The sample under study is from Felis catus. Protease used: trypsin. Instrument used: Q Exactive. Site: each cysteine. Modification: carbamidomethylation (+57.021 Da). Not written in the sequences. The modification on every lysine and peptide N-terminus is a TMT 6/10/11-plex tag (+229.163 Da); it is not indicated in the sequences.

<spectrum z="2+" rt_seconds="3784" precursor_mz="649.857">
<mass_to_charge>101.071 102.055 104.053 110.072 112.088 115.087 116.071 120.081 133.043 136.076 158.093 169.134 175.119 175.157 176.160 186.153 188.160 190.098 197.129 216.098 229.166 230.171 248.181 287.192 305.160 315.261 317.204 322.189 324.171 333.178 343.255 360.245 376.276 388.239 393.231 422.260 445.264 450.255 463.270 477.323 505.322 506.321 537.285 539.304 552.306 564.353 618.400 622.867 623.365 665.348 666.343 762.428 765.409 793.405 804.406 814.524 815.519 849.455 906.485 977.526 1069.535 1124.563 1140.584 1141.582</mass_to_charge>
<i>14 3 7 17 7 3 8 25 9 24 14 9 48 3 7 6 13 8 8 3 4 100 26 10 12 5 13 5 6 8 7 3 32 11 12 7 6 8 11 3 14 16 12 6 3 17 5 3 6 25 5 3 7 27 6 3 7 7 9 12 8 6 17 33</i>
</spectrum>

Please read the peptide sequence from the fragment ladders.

Converting the precursor at m/z 649.857 (2+) to neutral mass gives 1297.699 Da.

y-ion ladder, read starting at the C-terminus, from H2O plus a proton (19.018):
y1 175.119: +156.101 = R
y2 322.189: +147.070 = F
y? 762.428: +440.239 = a stretch that the mass alone does not identify
y? 849.455: +87.027 = S
Interval from the last y ion to the full peptide (MH+): 449.25 = tentatively G + Y, after taking off the terminal +229.16, order unknown

From the N-terminus, the b series, with one proton (1.007) as its origin:
b1 287.192: +286.185 = G with the terminal +229.16
b2 450.255: +163.063 = Y
b3 537.285: +87.030 = S
b4 665.348: +128.063 = Q
b5 793.405: +128.057 = Q
b6 906.485: +113.080 = L/I
b7 977.526: +71.041 = A
Step from the last b ion to MH+ less water: 303.17 = tentatively F + R, order unknown

The assignment is GYSQQLAFR, and calculation gives its mass as 1297.698 Da. The steps do not tell L from I, so the letters chosen there are not shown by the ladders.

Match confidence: 99%
Peak identities: immonium Q at 101.071; immonium R-NH3 at 112.088; immonium F at 120.081; immonium Y at 136.076; y1-NH3 at 158.093; y1 at 175.119; whole tag at 230.171; b1 at 287.192; y2-NH3 at 305.160; y2 at 322.189; a2 at 422.260; b2 at 450.255; b3 at 537.285; b4 at 665.348; y6 at 762.428; a5 at 765.409; b5 at 793.405; y7 at 849.455; b6 at 906.485; b7 at 977.526